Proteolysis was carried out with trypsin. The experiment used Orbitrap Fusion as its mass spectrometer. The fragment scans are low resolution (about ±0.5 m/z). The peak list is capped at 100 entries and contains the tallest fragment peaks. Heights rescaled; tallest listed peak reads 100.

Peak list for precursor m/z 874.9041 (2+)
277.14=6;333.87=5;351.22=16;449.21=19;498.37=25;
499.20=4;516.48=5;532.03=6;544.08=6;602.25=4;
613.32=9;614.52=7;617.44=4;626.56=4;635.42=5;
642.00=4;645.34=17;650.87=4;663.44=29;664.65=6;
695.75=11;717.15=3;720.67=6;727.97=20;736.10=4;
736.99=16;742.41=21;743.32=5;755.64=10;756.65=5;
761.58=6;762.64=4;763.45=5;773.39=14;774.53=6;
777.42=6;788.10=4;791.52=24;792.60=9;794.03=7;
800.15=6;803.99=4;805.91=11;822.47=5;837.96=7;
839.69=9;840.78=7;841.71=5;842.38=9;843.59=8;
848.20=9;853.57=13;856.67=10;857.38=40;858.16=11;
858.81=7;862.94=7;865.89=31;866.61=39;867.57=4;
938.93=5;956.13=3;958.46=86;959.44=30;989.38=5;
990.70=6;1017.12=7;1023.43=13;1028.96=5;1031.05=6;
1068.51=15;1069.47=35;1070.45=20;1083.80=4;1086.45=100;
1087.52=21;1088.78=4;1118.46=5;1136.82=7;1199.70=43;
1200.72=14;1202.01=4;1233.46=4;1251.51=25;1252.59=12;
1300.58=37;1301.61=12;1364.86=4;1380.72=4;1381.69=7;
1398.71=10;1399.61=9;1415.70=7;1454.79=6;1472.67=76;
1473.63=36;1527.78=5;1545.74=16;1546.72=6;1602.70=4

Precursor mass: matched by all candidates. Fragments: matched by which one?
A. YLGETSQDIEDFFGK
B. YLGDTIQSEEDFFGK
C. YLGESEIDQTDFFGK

YLGDTIQSEEDFFGK, listed as B. For the b and y ions, the match counts are 15 for A, 23 for B and 17 for C.

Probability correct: 0.99
Peaks accounted for: 277.14 (b2); 351.22 (y3); 449.21 (b4); 498.37 (y4); 499.20 (y4 isotope); 613.32 (y5); 635.42 (a6); 645.34 (b6-H2O); 650.87 (y11 2+); 663.44 (b6); 727.97 (y13-H2O 2+); 736.99 (y13 2+); 742.41 (y6); 743.32 (y6 isotope); 763.45 (a7); 773.39 (b7-H2O); 791.52 (b7); 792.60 (b7 isotope); 865.89 (parent-H2O 2+); 958.46 (y8); 959.44 (y8 isotope); 989.38 (b9-H2O); 1068.51 (y9-H2O); 1069.47 (y9-NH3); 1070.45 (y9-NH3 isotope); 1086.45 (y9); 1087.52 (y9 isotope); 1118.46 (b10-H2O); 1199.70 (y10); 1200.72 (y10 isotope); 1233.46 (b11-H2O); 1251.51 (b11); 1252.59 (b11 isotope); 1300.58 (y11); 1301.61 (y11 isotope); 1380.72 (b12-H2O); 1381.69 (b12-NH3); 1398.71 (b12); 1399.61 (b12 isotope); 1415.70 (y12); 1454.79 (y13-H2O); 1472.67 (y13); 1473.63 (y13 isotope); 1527.78 (b13-H2O); 1545.74 (b13); 1546.72 (b13 isotope); 1602.70 (b14)